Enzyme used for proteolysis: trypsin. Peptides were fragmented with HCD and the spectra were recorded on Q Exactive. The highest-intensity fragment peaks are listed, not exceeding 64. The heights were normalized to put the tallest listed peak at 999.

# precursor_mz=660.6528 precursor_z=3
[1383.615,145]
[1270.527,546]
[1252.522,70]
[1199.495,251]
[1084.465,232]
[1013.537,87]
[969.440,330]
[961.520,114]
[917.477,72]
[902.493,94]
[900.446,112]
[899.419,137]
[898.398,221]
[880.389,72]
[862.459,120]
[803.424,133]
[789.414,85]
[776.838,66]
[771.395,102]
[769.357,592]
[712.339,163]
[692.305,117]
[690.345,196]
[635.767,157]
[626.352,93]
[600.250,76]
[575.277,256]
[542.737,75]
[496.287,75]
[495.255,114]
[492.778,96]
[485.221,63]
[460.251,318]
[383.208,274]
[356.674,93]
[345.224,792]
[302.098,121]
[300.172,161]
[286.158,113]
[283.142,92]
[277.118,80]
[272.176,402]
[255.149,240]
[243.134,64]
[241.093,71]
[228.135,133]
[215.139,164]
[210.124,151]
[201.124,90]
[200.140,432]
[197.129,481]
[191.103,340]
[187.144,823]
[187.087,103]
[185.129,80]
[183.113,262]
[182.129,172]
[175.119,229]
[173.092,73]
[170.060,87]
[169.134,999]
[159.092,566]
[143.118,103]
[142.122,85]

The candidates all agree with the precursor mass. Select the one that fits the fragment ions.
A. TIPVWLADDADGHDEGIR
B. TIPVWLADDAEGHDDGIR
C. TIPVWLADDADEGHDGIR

TIPVWLADDAEGHDDGIR, option B.

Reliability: 99%
Assignments:
175.119	y1
345.224	y3
460.251	y4
575.277	y5
712.339	y6
356.674	y6²⁺
769.357	y7
898.398	y8
969.440	y9
485.221	y9²⁺
1084.465	y10
542.737	y10²⁺
1199.495	y11
600.250	y11²⁺
1270.527	y12
635.767	y12²⁺
1383.615	y13
692.305	y13²⁺
215.139	b2
880.389	y8-H2O
1252.522	y12-H2O
776.838	y14-NH3²⁺
197.129	b2-H2O
187.144	a2
185.129	int LA
272.176	int WL-CO
300.172	int WL
302.098	int ADD
383.208	int PVW
159.092	W immonium